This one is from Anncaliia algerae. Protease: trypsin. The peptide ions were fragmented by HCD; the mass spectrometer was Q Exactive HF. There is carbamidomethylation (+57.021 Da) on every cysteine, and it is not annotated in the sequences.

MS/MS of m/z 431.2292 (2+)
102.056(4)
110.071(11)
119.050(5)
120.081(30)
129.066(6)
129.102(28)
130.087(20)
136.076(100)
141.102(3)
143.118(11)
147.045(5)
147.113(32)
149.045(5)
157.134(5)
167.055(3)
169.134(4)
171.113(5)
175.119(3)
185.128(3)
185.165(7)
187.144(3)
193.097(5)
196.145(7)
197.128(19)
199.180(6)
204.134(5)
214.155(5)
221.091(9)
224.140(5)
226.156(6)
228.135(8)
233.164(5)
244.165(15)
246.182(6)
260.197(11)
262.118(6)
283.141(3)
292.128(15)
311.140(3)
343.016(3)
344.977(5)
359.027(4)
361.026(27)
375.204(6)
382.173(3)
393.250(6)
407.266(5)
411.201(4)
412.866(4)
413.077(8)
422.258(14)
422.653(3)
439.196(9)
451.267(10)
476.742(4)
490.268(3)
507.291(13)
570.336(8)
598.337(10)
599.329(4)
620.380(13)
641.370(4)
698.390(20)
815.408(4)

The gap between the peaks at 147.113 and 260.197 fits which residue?
The gap comes to 113.084. The residue that fits is leucine or isoleucine (L/I), residue mass 113.084.

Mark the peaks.
imm F 120.081; GA internal 129.066; y(1)-H2O 129.102; y(1)-NH3 130.087; imm Y 136.076; y(1) 147.113; a(2) 193.097; b(2) 221.091; y(2) 260.197; b(3) 292.128; YF internal 311.140; y(3) 407.266; GAYF internal 439.196; y(4) 570.336; y(5) 641.370; y(6) 698.390

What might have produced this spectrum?
YGAYFLK 0.99

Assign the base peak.
The signal at m/z 136.076 corresponds to imm Y, namely the immonium ion of tyrosine.

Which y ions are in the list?
y1, y2, y3, y4, y5 and y6.